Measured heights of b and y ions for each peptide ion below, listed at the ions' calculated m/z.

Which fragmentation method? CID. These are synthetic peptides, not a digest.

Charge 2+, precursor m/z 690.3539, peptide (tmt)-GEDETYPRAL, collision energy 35
287.192	3	b1
359.240	3	y3
416.234	12	b2
456.293	14	y4
531.261	100	b3
547.262	5	y9++
589.288	64	b8++
619.356	12	y5
624.807	70	b9++
660.304	40	b4
720.404	40	y6
761.352	22	b5
849.446	81	y7
924.415	48	b6
964.473	13	y8
1021.468	1	b7
1093.516	5	y9

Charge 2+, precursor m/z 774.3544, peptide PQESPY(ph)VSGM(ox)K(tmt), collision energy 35
226.119	6	b2
355.161	19	b3
376.276	8	y1
442.193	42	b4
523.311	2	y2
539.246	2	b5
553.761	16	y7++
580.333	7	y3
597.277	4	y8++
661.799	3	y9++
667.365	21	y4
725.828	52	y10++
766.433	66	y5
881.344	7	b7
968.376	1	b8
1009.463	5	y6
1106.516	100	y7
1172.433	2	b10
1193.547	25	y8
1322.590	3	y9

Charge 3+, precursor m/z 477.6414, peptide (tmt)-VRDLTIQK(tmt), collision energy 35
243.174	16	b2++
252.671	16	y2++
300.687	100	b3++
309.213	9	y3++
329.239	7	b1
357.229	7	b4++
359.737	4	y4++
376.276	93	y1
407.753	29	b5++
416.279	7	y5++
464.295	36	b6++
473.792	4	y6++
504.334	98	y2
528.324	38	b7++
551.843	4	y7++
600.367	16	b3
617.418	36	y3
713.451	4	b4
718.466	12	y4
814.498	5	b5
831.550	23	y5
927.582	5	b6
946.577	2	y6
1055.641	4	b7

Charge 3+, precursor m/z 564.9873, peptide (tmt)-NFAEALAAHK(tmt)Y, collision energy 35
338.703	63	y3++
344.213	4	b1
374.221	29	y4++
409.740	24	y5++
466.282	12	y6++
491.282	10	b2
501.800	29	y7++
539.339	100	y2
577.811	22	b9++
675.374	8	y10++
676.398	98	y3
691.361	47	b4
747.435	49	y4
762.398	100	b5
818.472	27	y5
875.482	31	b6
931.556	2	y6
946.520	29	b7
1017.557	47	b8

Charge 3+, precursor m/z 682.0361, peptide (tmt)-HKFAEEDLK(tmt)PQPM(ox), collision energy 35
248.166	4	b2++
263.106	19	y2
321.700	1	b3++
421.740	3	b5++
486.261	3	b6++
488.217	19	y4
495.324	2	b2
543.775	6	b7++
600.317	7	b8++
601.818	1	y8++
642.393	3	b3
666.339	5	y9++
778.945	100	b9++
827.472	2	b10++
842.472	1	b5
845.475	2	y5
891.501	45	b11++
958.559	2	y6